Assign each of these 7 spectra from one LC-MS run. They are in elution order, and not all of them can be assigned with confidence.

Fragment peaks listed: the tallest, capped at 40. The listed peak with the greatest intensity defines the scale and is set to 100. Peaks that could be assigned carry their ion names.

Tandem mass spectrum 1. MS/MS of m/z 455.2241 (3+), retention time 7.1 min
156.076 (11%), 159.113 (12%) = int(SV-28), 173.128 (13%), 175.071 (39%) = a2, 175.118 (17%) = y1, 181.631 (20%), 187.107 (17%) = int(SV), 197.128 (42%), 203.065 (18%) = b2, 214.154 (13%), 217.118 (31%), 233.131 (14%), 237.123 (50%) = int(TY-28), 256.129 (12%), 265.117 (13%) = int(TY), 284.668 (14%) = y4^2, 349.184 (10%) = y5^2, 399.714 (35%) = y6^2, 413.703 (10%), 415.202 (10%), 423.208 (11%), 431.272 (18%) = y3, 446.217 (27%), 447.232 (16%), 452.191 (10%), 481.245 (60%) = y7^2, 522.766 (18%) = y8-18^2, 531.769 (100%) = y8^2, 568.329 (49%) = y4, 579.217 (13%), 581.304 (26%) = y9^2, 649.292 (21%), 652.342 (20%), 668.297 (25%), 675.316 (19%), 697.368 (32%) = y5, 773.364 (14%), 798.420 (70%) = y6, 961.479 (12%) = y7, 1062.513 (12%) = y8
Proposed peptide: DSVTYTEHAK[Carbamidomethyl]R
Match probability: 70%

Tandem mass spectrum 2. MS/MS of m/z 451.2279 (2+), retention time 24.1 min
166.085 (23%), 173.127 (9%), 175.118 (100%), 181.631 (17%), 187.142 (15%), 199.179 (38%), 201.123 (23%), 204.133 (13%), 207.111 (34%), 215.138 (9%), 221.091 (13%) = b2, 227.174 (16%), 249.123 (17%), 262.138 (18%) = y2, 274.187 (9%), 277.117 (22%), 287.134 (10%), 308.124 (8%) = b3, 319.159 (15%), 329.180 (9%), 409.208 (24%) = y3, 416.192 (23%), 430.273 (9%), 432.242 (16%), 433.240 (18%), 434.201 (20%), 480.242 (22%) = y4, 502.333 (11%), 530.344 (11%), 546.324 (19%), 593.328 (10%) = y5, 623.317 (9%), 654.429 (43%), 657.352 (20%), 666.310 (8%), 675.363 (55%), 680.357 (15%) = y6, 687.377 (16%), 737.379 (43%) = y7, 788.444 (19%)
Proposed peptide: YGSIAFDK picked at isotope +1
Match probability: 99%
Protein match: Regulator of drug sensitivity 2 (RDS2, P19541)
Position in protein: 392-399
Taxon: Saccharomyces cerevisiae

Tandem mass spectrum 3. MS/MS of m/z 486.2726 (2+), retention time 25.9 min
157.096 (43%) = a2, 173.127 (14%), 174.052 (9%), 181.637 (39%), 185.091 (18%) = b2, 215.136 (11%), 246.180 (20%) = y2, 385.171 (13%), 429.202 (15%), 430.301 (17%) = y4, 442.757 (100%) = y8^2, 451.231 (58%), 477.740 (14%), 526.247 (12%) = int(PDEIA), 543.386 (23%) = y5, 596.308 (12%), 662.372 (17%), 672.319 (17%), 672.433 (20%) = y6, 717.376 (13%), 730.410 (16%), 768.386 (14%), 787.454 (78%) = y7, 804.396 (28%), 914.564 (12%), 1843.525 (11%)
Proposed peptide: SPDEIAIVK
Match probability: 99%
Protein match: Phospholipid-transporting ATPase NEO1 (NEO1, P40527)
Position in protein: 594-602
Taxon: Saccharomyces cerevisiae
Termini: one end was not made by the enzyme

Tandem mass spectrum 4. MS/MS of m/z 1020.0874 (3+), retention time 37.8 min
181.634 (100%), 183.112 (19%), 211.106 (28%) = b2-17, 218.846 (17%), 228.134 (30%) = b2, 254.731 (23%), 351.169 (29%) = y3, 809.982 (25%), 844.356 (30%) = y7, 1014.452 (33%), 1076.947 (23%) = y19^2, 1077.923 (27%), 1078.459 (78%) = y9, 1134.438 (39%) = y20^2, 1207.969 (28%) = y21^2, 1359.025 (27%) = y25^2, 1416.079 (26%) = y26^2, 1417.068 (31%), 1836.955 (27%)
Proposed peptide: LNNGSGTFDDVELDN[Deamidated]DSGEPHTNYDGM[Oxidation]K
Match probability: 70%
Could also be: LNN[Deamidated]GSGTFDDVELDNDSGEPHTNYDGM[Oxidation]K, probability 5%
Same sequence; the site is what is uncertain.

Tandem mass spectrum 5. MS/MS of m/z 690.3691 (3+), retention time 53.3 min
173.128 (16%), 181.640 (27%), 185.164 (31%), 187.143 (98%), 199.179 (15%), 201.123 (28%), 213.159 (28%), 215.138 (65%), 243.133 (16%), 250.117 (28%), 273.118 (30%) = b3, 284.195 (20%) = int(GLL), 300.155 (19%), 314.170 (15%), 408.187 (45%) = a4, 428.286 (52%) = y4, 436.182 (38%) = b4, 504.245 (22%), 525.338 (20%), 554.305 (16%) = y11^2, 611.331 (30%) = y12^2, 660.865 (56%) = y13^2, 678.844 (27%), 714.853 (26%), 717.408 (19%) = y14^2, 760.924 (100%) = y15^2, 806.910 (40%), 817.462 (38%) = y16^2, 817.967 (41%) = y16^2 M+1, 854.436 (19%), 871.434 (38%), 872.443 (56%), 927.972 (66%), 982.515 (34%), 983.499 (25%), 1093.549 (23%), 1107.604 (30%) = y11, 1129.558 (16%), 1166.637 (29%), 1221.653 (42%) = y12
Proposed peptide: ASNYISIVNN[Deamidated]GSHGLLPAIK
Match probability: 75%

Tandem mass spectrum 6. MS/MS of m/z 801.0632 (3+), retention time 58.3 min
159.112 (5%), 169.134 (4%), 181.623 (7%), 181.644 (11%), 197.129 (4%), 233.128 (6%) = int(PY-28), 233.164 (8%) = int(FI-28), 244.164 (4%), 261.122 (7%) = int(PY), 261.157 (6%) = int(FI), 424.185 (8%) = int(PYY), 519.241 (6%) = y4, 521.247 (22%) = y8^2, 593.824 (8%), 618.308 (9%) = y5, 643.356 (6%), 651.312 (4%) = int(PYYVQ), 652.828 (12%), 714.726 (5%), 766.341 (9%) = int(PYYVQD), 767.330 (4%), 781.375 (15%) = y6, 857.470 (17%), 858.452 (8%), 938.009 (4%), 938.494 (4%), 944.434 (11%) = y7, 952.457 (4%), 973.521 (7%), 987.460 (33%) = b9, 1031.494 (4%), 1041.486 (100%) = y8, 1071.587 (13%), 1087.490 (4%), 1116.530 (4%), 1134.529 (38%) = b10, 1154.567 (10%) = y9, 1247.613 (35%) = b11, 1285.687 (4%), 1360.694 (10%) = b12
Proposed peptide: KIDESEVGEFIIPYYVQDEK
Match probability: 90%
Protein match: Dipeptidyl aminopeptidase B (DAP2, P18962)
Position in protein: 264-283
Taxon: Saccharomyces cerevisiae
Termini: one end was not made by the enzyme

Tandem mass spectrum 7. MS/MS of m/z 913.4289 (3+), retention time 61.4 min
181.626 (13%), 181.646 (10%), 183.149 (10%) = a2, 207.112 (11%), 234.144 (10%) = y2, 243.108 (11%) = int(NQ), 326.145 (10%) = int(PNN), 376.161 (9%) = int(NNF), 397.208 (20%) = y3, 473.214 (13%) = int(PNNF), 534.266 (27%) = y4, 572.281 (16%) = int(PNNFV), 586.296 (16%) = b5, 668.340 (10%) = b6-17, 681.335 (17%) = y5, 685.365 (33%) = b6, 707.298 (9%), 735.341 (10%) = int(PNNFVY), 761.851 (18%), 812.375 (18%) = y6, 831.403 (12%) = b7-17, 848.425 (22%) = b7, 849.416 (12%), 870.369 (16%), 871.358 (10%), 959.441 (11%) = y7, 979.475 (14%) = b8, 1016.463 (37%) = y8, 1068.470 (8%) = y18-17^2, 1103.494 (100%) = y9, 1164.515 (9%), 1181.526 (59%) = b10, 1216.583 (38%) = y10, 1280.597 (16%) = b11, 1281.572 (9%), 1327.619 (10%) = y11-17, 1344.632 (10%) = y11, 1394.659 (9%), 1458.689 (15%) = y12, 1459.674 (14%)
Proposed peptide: LPNNFVYMSDVNQLSGFMFHYSK
Match probability: 98%
Protein match: UPF0674 endoplasmic reticulum membrane protein YNR021W (YNR021W, P53723)
Position in protein: 224-246
Taxon: Saccharomyces cerevisiae

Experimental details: Sample species: Saccharomyces cerevisiae. Sample conditions: strain: BY4741; material: isolated vacuoles; genotype: vps35 deletion; time: stationary phase. Protease: trypsin. Measured on Orbitrap Eclipse (HCD).